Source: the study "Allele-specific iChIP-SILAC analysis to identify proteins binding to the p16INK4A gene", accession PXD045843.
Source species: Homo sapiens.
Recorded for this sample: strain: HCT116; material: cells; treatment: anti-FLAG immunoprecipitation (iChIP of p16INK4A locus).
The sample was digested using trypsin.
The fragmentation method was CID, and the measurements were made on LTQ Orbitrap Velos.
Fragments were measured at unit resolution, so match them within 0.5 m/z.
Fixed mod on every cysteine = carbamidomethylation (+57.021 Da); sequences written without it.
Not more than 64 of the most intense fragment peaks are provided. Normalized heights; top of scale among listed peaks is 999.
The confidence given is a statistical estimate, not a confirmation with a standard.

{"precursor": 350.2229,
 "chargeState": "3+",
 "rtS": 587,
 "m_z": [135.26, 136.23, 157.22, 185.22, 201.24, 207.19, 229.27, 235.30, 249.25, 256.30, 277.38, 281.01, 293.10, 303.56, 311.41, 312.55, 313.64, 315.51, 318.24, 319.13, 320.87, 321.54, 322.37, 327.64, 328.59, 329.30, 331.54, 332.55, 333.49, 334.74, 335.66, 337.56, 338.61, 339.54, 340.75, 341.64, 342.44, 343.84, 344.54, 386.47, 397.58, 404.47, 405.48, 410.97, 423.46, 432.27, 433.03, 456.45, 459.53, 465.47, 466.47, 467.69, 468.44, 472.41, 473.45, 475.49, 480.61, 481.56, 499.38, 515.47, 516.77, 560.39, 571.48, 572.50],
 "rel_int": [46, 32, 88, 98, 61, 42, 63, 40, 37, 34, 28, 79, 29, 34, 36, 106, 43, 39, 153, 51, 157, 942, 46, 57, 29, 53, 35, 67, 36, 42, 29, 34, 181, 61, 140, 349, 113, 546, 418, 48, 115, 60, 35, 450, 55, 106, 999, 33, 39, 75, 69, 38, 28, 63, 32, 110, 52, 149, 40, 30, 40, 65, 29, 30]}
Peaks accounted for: {"157.22": "a2", "185.22": "b2", "256.30": "b3", "321.54": "y10³⁺ or y3", "344.54": "precursor-H2O³⁺", "397.58": "y8²⁺", "433.03": "y9²⁺", "481.56": "y10²⁺", "560.39": "y6"}
Suggested sequence: SPAVK(+6.02)PAAAPK(+6.02)
How sure: 0.75
Also possible: other 0.25
Precursor neutral mass: 1047.647 Da